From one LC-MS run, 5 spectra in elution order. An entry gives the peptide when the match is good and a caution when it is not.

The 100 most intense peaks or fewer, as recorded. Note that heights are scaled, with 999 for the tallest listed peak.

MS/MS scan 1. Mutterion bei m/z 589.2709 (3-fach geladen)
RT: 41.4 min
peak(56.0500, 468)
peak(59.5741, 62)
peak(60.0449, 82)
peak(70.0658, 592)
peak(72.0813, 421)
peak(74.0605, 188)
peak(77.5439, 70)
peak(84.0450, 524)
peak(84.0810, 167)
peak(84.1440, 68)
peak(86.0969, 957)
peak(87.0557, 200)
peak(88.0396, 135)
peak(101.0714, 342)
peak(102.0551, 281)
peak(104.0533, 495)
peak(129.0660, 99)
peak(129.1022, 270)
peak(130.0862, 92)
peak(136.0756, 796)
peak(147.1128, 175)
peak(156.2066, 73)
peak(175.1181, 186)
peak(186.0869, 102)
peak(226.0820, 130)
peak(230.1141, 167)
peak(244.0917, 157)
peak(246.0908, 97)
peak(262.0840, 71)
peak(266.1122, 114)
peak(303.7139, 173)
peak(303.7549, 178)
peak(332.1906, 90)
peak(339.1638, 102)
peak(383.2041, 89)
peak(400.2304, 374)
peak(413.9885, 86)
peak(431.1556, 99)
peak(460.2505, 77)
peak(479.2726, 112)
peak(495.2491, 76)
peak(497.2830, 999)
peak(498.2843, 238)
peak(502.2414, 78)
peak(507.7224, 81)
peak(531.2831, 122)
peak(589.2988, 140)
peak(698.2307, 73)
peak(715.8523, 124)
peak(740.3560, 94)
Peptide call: QTAM(+15.99)VYGQMNEPPGAR
Conf.: 0.65
Other candidates: QTAMVYGQM(+15.99)NEPPGAR 0.25
Assigned peaks, taking the likeliest candidate: 175.1181 y1, 400.2304 y4, 497.2830 y5, 740.3560 y7, 230.1141 b2, 383.2041 y4-NH3, 431.1556 b4-NH3, 101.0714 a1, 129.0660 internal GA, 186.0869 internal GQ, 226.0820 internal NE-H2O, 244.0917 internal NE, 246.0908 internal MN, 70.0658 imm(P), 72.0813 imm(V), 74.0605 imm(T), 84.0450 imm(E-H2O), 87.0557 imm(N), 102.0551 imm(E), 104.0533 imm(M), 136.0756 imm(Y), 498.2843 y5 13C

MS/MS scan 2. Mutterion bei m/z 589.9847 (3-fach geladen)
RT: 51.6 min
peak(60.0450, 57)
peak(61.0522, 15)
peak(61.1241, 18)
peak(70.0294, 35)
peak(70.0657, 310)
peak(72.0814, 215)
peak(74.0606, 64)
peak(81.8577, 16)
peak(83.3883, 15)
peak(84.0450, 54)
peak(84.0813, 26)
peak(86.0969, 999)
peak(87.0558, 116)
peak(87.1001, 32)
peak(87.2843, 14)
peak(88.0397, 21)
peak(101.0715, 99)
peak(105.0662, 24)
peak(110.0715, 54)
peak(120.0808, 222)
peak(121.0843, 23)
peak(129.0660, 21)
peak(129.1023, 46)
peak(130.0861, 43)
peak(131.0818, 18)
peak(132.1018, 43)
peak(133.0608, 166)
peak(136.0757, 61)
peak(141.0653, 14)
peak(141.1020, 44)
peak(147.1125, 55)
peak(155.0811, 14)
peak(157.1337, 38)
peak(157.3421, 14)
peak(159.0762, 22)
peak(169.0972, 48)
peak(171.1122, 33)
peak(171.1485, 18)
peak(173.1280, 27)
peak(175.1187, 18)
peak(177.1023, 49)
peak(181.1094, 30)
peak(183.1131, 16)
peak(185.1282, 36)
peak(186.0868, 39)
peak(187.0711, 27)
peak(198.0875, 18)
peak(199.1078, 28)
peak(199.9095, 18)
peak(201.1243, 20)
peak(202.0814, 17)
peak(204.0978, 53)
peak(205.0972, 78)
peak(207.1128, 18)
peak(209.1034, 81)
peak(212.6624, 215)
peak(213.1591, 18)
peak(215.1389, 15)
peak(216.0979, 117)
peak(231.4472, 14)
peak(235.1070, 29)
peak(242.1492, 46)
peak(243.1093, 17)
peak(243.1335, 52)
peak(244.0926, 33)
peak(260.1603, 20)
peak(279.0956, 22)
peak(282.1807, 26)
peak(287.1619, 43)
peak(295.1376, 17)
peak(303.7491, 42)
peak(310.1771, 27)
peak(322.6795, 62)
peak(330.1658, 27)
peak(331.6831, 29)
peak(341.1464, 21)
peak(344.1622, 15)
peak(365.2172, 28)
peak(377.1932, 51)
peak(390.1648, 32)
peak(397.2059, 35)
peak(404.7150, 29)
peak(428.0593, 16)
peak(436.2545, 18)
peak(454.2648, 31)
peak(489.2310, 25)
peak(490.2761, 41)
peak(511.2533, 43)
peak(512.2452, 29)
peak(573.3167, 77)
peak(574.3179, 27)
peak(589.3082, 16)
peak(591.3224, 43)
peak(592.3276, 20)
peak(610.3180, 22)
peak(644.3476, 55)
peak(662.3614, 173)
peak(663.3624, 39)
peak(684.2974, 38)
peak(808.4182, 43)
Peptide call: HAPALTALANPTVNSYK
Conf.: 0.99
Assigned peaks: 147.1125 y1, 74.0606 y1++, 310.1771 y2, 397.2059 y3, 199.1078 y3++, 511.2533 y4, 610.3180 y5, 808.4182 y7, 404.7150 y7++, 209.1034 b2, 377.1932 b4, 490.2761 b5, 662.3614 b7, 331.6831 b7++, 129.1023 y1-H2O, 130.0861 y1-NH3, 573.3167 b6-H2O, 287.1619 b6-H2O++, 644.3476 b7-H2O, 322.6795 b7-H2O++, 181.1094 a2, 141.1020 internal AP-CO, 157.1337 internal AL-CO, 169.0972 internal AP, 173.1280 internal TV-CO, 183.1131 internal TV-H2O, 185.1282 internal AL, 186.0868 internal AN, 201.1243 internal TV, 202.0814 internal NS, 215.1389 internal LT, 282.1807 internal PAL, 454.2648 internal PALTA, 60.0450 imm(S), 70.0657 imm(P), 72.0814 imm(V), 84.0813 imm(K-NH3), 86.0969 imm(L/I), 87.0558 imm(N), 110.0715 imm(H), 136.0757 imm(Y), 87.1001 imm(L/I) 13C, 574.3179 b6-H2O 13C, 663.3624 b7 13C

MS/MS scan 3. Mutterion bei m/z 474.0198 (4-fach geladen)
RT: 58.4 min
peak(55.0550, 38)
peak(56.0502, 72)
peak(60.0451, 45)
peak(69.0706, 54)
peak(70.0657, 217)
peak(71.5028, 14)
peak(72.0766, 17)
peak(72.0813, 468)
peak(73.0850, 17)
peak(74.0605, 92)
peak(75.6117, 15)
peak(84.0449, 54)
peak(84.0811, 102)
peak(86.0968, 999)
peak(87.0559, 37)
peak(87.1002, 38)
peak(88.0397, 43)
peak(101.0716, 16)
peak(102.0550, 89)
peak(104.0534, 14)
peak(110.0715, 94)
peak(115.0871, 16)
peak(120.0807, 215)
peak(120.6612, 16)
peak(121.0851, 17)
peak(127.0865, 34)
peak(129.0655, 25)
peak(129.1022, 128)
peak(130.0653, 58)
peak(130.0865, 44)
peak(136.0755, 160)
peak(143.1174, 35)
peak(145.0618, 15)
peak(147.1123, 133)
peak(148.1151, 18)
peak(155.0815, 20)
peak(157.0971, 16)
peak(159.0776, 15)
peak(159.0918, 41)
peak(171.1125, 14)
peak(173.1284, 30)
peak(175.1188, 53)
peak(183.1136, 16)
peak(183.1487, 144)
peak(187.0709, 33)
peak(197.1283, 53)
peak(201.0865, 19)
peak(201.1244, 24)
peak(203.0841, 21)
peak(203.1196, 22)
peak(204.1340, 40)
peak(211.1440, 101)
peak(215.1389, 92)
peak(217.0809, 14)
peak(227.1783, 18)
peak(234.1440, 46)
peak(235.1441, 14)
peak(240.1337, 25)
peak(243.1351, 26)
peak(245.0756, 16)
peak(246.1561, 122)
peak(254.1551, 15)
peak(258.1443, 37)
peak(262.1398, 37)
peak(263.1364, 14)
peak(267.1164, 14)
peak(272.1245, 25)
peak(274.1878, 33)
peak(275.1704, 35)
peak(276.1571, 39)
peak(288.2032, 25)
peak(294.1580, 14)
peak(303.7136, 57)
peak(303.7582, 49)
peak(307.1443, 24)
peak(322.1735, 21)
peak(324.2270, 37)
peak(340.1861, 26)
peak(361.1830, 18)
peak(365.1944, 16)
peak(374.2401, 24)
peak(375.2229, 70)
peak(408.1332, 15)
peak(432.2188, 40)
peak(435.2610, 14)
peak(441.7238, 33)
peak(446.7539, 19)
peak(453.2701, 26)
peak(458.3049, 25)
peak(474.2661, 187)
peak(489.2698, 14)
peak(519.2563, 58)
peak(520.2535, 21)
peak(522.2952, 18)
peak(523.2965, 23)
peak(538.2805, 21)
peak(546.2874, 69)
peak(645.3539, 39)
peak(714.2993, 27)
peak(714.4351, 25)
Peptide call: RPKPNVAEVGSIVGDVAGK
Conf.: 0.90
Assigned peaks: 147.1123 y1, 74.0605 y1++, 204.1340 y2, 275.1704 y3, 374.2401 y4, 489.2698 y5, 546.2874 y6, 645.3539 y7, 446.7539 b8++, 129.1022 y1-H2O, 130.0865 y1-NH3, 258.1443 y3-NH3, 101.0716 internal AG-CO, 129.0655 internal AG, 143.1174 internal VA-CO, 145.0618 internal GS, 157.0971 internal VG, 171.1125 internal VA, 173.1284 internal SI-CO, 183.1136 internal SI-H2O, 201.0865 internal AE, 201.1244 internal SI, 272.1245 internal VGD, 60.0451 imm(S), 70.0657 imm(P), 72.0813 imm(V), 84.0449 imm(E-H2O), 84.0811 imm(K-NH3), 86.0968 imm(L/I), 87.0559 imm(N), 88.0397 imm(D), 102.0550 imm(E), 73.0850 imm(V) 13C, 87.1002 imm(L/I) 13C, 148.1151 y1 13C

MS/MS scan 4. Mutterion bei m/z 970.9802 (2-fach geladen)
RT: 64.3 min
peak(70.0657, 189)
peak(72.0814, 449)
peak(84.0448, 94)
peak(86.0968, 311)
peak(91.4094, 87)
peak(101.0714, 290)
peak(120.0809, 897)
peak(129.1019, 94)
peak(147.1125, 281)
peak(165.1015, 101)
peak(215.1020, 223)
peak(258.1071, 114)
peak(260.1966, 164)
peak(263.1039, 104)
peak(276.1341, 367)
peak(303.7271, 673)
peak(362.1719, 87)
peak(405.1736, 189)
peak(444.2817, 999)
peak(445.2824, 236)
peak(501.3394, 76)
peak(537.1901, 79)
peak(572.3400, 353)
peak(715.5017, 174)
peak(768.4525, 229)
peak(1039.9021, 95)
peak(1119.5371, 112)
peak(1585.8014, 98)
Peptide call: VDFQEFM(+15.99)IM(+15.99)PVGAPSIK
Conf.: 0.90
Assigned peaks: 147.1125 y1, 260.1966 y2, 444.2817 y4, 572.3400 y6, 215.1020 b2, 362.1719 b3, 129.1019 y1-H2O, 258.1071 internal QE, 263.1039 internal DF, 276.1341 internal FQ, 405.1736 internal FQE, 70.0657 imm(P), 72.0814 imm(V), 84.0448 imm(E-H2O), 86.0968 imm(L/I), 101.0714 imm(Q), 120.0809 imm(F), 445.2824 y4 13C

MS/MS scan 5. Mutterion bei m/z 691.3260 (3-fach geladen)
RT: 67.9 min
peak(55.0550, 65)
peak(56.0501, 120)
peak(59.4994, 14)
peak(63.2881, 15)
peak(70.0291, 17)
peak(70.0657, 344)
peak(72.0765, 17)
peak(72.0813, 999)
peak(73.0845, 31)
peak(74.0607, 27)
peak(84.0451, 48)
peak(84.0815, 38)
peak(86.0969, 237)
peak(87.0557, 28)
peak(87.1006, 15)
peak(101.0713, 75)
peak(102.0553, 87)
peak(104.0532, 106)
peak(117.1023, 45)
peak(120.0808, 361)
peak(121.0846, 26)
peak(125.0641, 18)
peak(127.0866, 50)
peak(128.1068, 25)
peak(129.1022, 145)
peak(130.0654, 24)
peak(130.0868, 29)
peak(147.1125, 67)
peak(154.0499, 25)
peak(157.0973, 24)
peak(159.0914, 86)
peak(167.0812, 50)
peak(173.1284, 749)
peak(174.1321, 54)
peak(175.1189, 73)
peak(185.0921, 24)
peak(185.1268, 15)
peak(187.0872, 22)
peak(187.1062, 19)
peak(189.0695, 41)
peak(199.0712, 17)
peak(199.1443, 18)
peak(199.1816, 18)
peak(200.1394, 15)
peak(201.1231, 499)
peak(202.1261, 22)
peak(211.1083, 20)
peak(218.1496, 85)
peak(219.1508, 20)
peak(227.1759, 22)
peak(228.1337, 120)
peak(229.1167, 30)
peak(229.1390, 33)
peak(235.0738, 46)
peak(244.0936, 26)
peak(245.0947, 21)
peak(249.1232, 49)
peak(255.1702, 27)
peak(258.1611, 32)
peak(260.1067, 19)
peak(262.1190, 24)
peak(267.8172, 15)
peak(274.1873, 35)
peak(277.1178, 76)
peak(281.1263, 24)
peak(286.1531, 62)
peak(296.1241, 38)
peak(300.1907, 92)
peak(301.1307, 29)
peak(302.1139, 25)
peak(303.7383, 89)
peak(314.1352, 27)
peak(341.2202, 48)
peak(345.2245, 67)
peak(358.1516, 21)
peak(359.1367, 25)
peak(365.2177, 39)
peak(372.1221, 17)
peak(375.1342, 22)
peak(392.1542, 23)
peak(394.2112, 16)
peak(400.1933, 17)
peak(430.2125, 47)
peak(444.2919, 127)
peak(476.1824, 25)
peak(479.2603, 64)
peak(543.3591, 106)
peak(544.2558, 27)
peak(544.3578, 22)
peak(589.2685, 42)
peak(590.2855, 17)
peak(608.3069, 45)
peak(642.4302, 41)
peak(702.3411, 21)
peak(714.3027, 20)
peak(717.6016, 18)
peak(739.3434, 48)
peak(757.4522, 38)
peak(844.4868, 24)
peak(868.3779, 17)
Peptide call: TVVWNGPM(+15.99)GVFEMENFAK
Conf.: 0.98
Assigned peaks: 147.1125 y1, 74.0607 y1++, 218.1496 y2, 365.2177 y3, 479.2603 y4, 608.3069 y5, 739.3434 y6, 868.3779 y7, 201.1231 b2, 300.1907 b3, 129.1022 y1-H2O, 130.0868 y1-NH3, 200.1394 y2-H2O, 173.1284 a2, 157.0973 internal GV, 199.1443 internal VV, 244.0936 internal EN, 245.0947 internal PM(+15.99), 249.1232 internal FE-CO, 258.1611 internal VW-CO, 262.1190 internal NF, 277.1178 internal FE, 286.1531 internal VW, 301.1307 internal WN, 302.1139 internal GPM(+15.99), 358.1516 internal WNG, 359.1367 internal GPM(+15.99)G, 375.1342 internal MEN, 70.0657 imm(P), 72.0813 imm(V), 84.0451 imm(E-H2O), 84.0815 imm(K-NH3), 87.0557 imm(N), 102.0553 imm(E), 104.0532 imm(M), 120.0808 imm(F), 159.0914 imm(W), 73.0845 imm(V) 13C, 121.0846 imm(F) 13C, 174.1321 a2 13C, 202.1261 b2 13C, 219.1508 y2 13C

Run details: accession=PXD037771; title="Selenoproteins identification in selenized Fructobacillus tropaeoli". Sample from Fructobacillus tropaeoli. The study examines how the lactic acid bacterium Fructobacillus tropaeoli CRL 2034 makes selenoproteins. Cells were grown with 0 or 5 ppm selenium, and their cell-free extracts were separated by size-exclusion chromatography with selenium detection by ICP-MS. The main selenium peak was then digested and analysed by shotgun proteomics. The sample: strain: CRL 2034; material: cell-free extract; medium: MRSf; time: 24 h growth; extract: size-exclusion chromatography selenium peak fraction, trypsin digest. Peptides were generated by digestion with trypsin. Which instrument and fragmentation? Q Exactive HF and HCD.